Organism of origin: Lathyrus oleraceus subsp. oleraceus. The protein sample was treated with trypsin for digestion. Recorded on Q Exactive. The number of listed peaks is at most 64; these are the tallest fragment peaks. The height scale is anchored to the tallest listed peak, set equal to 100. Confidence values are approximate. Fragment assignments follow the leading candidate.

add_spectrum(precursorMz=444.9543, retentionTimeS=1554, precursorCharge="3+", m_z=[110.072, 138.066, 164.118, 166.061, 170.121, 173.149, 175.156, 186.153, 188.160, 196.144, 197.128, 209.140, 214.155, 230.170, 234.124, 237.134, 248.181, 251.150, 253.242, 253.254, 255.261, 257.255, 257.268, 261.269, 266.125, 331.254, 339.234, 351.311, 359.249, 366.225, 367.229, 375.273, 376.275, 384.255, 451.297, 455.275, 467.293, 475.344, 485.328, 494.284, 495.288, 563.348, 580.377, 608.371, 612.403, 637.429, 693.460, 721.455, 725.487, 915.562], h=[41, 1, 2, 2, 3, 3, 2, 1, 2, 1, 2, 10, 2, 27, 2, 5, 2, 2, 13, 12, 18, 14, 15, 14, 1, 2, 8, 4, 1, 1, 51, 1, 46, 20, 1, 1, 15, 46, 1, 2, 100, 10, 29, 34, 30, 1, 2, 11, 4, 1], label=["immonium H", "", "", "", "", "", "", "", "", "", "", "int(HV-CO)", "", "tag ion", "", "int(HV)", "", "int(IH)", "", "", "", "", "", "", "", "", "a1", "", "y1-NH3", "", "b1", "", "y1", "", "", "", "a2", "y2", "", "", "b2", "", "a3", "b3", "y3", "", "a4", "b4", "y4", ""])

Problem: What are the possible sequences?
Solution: [+229.1629]-HQIIHVK[+229.1629]
Confidence in the match: very strong, 99%
Other possibilities: none found

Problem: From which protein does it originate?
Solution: Cupin type-1 domain-containing protein (KIW84_032049, A0A9D4XTC5, Pisum sativum), residues 247 to 253.

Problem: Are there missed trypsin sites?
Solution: No site was missed.